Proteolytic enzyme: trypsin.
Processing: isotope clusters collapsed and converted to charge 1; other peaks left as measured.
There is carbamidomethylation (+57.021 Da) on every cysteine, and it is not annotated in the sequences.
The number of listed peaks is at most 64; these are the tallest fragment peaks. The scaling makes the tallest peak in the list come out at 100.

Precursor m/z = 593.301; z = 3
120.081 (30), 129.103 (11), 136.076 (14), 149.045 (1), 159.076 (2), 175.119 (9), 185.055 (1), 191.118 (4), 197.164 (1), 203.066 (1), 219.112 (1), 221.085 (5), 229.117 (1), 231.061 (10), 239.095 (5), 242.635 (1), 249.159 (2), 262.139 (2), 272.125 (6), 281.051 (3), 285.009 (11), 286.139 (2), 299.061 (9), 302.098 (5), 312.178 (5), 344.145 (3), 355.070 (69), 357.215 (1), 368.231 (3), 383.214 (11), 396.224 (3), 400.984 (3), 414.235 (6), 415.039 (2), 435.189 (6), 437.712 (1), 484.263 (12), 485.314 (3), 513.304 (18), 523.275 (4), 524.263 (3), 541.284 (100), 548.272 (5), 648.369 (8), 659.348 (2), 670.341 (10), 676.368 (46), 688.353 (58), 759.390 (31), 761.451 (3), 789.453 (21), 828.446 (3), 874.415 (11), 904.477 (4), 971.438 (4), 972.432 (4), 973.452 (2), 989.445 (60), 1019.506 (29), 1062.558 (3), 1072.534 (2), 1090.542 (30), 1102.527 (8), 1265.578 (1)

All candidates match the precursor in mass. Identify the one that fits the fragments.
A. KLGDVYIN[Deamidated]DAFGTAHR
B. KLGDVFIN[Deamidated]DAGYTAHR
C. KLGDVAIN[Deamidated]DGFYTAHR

Answer: A
How many b and y ions does each candidate match? 19 for A, 8 for B and 8 for C.

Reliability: almost certain
Fragment annotation: 541.28 y5, 989.45 y9, 688.35 y6, 676.37 b6, 759.39 y7, 1090.54 b10, 120.08 imm F, 1019.51 b9, 789.45 b7, 513.30 b5, 136.08 imm Y, 484.26 y4, 383.21 y3, 874.42 y8, 231.06 int N[Deamidated]D, 670.34 y6-H2O, 175.12 y1, 1102.53 y10, 648.37 a6, 272.13 int GDV, 414.24 b4, 435.19 int GDVY, 312.18 y2, 302.10 int N[Deamidated]DA, 523.28 y5-H2O, 191.12 int AF-CO, 904.48 b8, 971.44 y9-H2O, 344.15 int IN[Deamidated]D, 524.26 y5-NH3, 396.22 b4-H2O, 262.14 y5-H2O^2, 1072.53 b10-H2O, 159.08 int GT, 286.14 int LGD, 219.11 int AF, 437.71 y8^2, 242.64 y4^2, 229.12 int IN[Deamidated], 203.07 int N[Deamidated]D-CO